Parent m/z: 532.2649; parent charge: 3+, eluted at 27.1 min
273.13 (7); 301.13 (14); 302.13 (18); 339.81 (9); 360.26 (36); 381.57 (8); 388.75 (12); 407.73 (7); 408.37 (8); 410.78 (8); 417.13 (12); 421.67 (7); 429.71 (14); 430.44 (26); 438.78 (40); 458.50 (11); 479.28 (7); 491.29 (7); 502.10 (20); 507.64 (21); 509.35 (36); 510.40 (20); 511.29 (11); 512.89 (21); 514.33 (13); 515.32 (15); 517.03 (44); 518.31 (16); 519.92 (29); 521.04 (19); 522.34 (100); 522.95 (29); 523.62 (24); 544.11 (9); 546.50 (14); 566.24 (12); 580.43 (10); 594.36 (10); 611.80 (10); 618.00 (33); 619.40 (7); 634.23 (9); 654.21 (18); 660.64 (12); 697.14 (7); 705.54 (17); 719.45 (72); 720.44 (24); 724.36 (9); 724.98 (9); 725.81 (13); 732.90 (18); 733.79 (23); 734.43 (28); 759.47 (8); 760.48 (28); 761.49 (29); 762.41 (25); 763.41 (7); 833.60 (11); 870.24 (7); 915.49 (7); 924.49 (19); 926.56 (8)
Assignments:
y7++	360.26
y4	408.37
b3 or y8++	417.13
b7++	438.78
y5-H2O	491.29
y5	509.35
b9++	544.11
b10++	594.36
b5	634.23
y13++	705.54
y7	719.45
y7 isotope	720.44
b13++	724.98
y8	833.60
Putative IDs: {"K(cam)C(cam)AGC(cam)KNPITGFGK": "35%", "(cam)-KC(cam)AGC(cam)KNPITGFGK": "20%", "KC(cam)AGC(cam)K(cam)NPITGFGK": "10%"}
Measured neutral mass: 1593.773 Da

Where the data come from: The origin of the sample is Mus musculus. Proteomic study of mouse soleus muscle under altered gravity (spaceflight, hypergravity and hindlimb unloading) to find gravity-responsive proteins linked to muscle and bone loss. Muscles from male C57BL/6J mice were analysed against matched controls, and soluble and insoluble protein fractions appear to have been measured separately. enzyme=trypsin. Which instrument and fragmentation? LTQ Orbitrap Elite and CID. MS2 resolution: low (0.5 m/z tolerance).